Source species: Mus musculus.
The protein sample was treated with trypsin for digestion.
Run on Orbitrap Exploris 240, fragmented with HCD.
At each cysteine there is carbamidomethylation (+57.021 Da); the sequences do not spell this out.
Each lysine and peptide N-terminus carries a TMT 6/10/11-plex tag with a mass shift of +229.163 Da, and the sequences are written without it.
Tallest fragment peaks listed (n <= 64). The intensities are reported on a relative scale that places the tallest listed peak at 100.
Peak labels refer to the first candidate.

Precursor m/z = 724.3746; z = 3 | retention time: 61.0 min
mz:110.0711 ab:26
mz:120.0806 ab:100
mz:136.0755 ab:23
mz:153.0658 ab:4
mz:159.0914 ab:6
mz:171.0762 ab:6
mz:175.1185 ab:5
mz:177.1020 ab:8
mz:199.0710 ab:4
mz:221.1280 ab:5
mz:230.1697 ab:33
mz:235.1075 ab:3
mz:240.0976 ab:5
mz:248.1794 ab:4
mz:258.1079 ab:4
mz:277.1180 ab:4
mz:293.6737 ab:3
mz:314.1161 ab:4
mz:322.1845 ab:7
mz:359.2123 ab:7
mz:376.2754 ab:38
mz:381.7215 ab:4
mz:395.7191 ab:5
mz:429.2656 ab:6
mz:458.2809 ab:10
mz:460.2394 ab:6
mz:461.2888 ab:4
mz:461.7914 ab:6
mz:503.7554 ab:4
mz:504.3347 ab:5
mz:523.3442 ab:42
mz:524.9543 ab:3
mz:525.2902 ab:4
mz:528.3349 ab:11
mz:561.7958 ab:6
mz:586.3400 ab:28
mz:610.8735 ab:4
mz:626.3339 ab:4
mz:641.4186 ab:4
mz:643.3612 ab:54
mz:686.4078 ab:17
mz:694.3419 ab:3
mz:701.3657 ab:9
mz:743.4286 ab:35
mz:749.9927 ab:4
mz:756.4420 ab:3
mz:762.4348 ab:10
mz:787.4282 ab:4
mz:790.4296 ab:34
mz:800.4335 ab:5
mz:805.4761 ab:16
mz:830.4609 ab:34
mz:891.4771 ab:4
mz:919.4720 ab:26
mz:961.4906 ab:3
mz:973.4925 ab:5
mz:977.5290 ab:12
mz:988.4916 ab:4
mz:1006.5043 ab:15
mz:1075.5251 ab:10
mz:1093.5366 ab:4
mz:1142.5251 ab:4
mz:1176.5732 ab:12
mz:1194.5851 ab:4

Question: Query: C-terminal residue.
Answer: K, that is, lysine.

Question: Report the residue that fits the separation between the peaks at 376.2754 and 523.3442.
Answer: Taking the difference yields 147.0688, in agreement with phenylalanine (F), residue mass 147.0684.

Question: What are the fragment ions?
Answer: 120.0806 imm(F), 136.0755 imm(Y), 230.1697 intact tag, 235.1075 internal-FS, 277.1180 internal-FE, 359.2123 b(1)+, 376.2754 y(1)+, 458.2809 b(2)+, 523.3442 y(2)+, 586.3400 b(3)+, 626.3339 b(4)-NH3+, 643.3612 b(4)+, 686.4078 y(3)+, 743.4286 y(4)+, 762.4348 a(5)+, 790.4296 b(5)+, 830.4609 y(5)+, 891.4771 a(6)+, 919.4720 b(6)+, 977.5290 y(6)+, 988.4916 b(7)-H2O+, 1006.5043 b(7)+, 1075.5251 b(8)-H2O+, 1093.5366 b(8)+, 1176.5732 b(9)-H2O+, 1194.5851 b(9)+

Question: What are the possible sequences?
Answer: EVQGFESSTFSGYFK - 0.99

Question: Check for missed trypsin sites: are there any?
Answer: None present.

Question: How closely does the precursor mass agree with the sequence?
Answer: The calculated m/z comes out at 724.3736, for an error of +1.4 ppm.

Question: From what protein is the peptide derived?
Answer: Gelsolin (Gsn, P13020), residues 146 to 160.

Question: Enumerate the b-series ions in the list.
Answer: b1, b2, b3, b4, b5, b6, b7, b8 and b9.